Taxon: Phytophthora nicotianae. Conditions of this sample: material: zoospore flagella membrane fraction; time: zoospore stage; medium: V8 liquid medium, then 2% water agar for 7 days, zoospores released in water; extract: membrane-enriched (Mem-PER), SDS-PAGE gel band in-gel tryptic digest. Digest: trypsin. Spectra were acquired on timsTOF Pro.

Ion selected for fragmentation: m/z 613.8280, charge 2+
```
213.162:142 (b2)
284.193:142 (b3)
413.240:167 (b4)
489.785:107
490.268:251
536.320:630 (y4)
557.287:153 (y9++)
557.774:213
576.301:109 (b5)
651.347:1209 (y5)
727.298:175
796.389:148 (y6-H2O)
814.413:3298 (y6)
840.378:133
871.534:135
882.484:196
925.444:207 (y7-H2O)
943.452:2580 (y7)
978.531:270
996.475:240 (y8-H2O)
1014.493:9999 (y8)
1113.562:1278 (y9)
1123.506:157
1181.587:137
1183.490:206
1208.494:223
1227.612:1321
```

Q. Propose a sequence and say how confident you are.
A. IVAEYDTFIR
Chance of being right: 0.99